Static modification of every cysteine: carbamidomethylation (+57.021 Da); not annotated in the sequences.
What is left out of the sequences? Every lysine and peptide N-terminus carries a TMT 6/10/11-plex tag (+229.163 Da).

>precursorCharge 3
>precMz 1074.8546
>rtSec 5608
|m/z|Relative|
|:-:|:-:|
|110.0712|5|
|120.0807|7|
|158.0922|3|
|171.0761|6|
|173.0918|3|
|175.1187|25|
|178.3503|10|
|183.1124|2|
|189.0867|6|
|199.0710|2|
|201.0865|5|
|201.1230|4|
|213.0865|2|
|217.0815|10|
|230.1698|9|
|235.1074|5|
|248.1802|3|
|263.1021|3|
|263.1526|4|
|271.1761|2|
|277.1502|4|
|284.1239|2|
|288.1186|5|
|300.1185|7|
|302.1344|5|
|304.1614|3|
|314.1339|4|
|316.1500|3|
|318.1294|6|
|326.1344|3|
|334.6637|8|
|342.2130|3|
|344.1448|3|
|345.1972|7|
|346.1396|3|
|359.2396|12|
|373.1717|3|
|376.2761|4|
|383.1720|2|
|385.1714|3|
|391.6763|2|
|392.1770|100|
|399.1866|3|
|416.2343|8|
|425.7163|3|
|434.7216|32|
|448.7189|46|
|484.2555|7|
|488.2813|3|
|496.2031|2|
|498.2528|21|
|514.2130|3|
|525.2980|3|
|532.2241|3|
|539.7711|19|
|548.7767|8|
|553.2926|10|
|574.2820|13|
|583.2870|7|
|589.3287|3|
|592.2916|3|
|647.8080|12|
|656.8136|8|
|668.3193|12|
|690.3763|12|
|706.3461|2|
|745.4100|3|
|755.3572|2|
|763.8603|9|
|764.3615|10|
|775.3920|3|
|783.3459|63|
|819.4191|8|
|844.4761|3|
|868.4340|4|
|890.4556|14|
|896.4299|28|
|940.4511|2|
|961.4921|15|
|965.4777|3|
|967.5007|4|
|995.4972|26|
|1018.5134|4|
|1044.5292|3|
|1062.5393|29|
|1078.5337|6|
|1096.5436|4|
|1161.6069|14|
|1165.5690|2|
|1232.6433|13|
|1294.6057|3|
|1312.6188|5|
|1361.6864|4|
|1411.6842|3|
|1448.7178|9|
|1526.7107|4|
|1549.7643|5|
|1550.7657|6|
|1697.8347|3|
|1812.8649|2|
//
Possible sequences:
* DAHDDIVTSEVDFTSEAVTAAETTEALR | 99%
Formula: C133[13C]4H217N34[15N]O54; Error: +0.2 ppm; Bond coverage: 26 of 27; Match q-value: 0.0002; Protein match: A-kinase anchor protein 12 (Akap12, Q9WTQ5); Precursor neutral mass: 3221.542 Da
Assigned peaks: {"imm. H": 110.0712, "imm. F": 120.0807, "y1-NH3": 158.0922, "internal TS-H2O": 171.0761, "internal TA": 173.0918, "y1": 175.1187, "internal VT-H2O": 183.1124, "internal TS": 189.0867, "internal SE-H2O": 199.0710, "internal EA": 201.0865, "internal VT": 201.1230, "internal SE": 217.0815, "cleaved tag": 230.1698, "internal DF-CO": 235.1074, "internal DF": 263.1021, "y2-NH3": 271.1761, "b3++": 277.1502, "internal AET-H2O": 284.1239, "internal SEA": 288.1186, "internal TSE-H2O": 300.1185, "internal AET": 302.1344, "internal SEV": 316.1500, "internal TSE": 318.1294, "b4++": 334.6637, "y3-NH3": 342.2130, "internal DDI": 344.1448, "b1": 345.1972, "y3": 359.2396, "internal TAAE": 373.1717, "b5-H2O++": 383.1720, "b5++": 392.1770, "b2": 416.2343, "b6++": 448.7189, "y4": 488.2813, "b7++": 498.2528, "a3": 525.2980, "b8-H2O++": 539.7711, "b8++": 548.7767, "b3": 553.2926, "b9-H2O++": 583.2870, "y5": 589.3287, "b9++": 592.2916, "b10-H2O++": 647.8080, "b10++": 656.8136, "b4": 668.3193, "y6": 690.3763, "b11++": 706.3461, "b12++": 763.8603, "b12++ isotope": 764.3615, "y15++": 775.3920, "b5": 783.3459, "y7": 819.4191, "a6": 868.4340, "y8": 890.4556, "b6": 896.4299, "y9": 961.4921, "a7": 967.5007, "b7": 995.4972, "y10-H2O": 1044.5292, "y10": 1062.5393, "b8-H2O": 1078.5337, "b8": 1096.5436, "y11": 1161.6069, "b9-H2O": 1165.5690, "y12": 1232.6433, "b10-H2O": 1294.6057, "b10": 1312.6188, "y13": 1361.6864, "b11": 1411.6842, "y14": 1448.7178, "b12": 1526.7107, "y15": 1549.7643, "y15 isotope": 1550.7657}

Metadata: Species in the dataset: Homo sapiens and Mus musculus. Recorded for this sample: material: patient-derived xenograft tumor; clinical group: ER-positive breast cancer; fraction: 04. Cleaved with trypsin. Measured on LTQ Orbitrap (HCD).